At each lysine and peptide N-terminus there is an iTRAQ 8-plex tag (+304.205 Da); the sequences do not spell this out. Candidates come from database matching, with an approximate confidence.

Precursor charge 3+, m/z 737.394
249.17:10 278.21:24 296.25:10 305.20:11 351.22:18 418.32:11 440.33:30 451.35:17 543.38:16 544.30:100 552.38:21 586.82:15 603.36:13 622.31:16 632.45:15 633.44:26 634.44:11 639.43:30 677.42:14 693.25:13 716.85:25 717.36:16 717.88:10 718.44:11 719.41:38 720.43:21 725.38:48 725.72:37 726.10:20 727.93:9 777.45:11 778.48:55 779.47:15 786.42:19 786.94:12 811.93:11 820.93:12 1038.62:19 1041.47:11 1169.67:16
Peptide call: ISTATPYMN[+0.9840]GETSTK - good, 90%
Modifications: deamidation on N9
Calculated mass: 2209.1398 Da
Explained intensity: 35%
Cleavages seen: 8 of 14
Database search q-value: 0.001
Protein: Phosphatidylinositol 4,5-bisphosphate 3-kinase catalytic subunit alpha isoform (Pik3ca, P42337)
Taxon: Mus musculus
Stretches of unproven order: S2-A4, P6-Y7, N9-T12
Labelled peaks:
y1 451.35
y2 552.38
y3 639.43
y7 1041.47
y8^2 586.82
y10^2 716.85
b1 418.32
b4 677.42
b5 778.48
b7 1038.62
b8 1169.67
b12^2 786.42
b12-H2O^2 777.45
b13-H2O^2 820.93
b5 iso1 779.47

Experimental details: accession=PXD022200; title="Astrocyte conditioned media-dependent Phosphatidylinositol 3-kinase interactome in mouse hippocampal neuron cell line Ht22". Taxon: Mus musculus. Experimental condition: strain: Ht22; material: cells; extract: PI3K p85 immunoprecipitate; mixed channels: astrocyte conditioned media x3, cell-free media x3, blocking-peptide negative control. Digested with trypsin. Spectra were recorded on Orbitrap Fusion using CID fragmentation. Expect fragment mass errors of up to 0.5 m/z.